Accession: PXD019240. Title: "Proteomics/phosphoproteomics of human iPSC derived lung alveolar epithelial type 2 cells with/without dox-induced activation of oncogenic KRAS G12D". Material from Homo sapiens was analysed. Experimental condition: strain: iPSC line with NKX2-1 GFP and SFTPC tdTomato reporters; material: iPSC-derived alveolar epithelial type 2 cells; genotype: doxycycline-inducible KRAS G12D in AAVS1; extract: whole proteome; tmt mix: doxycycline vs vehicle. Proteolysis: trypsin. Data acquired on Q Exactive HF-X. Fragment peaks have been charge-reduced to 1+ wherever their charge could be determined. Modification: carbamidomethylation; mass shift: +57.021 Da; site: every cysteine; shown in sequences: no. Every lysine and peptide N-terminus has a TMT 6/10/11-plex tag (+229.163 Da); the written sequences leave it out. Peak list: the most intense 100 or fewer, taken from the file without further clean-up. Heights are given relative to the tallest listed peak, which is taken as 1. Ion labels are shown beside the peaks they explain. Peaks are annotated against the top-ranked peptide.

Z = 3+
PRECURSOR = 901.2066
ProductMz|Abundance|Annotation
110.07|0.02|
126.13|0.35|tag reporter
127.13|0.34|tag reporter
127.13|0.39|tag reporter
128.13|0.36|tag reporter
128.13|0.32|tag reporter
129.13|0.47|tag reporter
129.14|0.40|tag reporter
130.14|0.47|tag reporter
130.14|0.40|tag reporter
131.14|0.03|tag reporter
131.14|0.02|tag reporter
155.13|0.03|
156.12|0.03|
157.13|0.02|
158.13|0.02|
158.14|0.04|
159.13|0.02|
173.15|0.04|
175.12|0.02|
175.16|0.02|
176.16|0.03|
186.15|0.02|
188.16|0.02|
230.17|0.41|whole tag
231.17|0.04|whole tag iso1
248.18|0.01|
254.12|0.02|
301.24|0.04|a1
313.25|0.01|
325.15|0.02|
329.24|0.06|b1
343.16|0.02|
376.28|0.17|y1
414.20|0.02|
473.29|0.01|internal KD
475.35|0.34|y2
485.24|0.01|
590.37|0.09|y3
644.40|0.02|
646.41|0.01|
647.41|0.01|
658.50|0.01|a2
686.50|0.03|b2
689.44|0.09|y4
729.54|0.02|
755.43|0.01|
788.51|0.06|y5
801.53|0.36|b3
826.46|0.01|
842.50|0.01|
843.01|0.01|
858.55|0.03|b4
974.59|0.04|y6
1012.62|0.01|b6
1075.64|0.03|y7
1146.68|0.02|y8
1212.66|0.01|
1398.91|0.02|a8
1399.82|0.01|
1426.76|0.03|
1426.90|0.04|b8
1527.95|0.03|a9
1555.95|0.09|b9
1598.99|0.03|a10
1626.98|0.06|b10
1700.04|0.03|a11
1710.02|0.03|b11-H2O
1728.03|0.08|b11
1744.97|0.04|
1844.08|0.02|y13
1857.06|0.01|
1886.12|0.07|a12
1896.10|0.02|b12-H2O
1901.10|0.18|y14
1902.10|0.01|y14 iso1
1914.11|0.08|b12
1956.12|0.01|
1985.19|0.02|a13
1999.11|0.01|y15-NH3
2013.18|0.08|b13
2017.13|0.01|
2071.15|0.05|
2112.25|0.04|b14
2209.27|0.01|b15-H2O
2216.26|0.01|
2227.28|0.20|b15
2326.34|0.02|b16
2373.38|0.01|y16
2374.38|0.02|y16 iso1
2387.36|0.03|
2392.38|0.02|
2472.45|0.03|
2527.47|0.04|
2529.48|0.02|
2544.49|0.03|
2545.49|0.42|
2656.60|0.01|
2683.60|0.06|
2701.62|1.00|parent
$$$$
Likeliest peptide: VKDGPGGKEATWVVDVK
Estimated probability: 99%
Molecular formula: C112[13C]16H209N25[15N]4O33; Error: -0.2 ppm; Explained intensity: 85%; Backbone bonds with an ion: 14 of 16; Protein: Sterol carrier protein 2 (SCP2, P22307); Position in protein: 463-479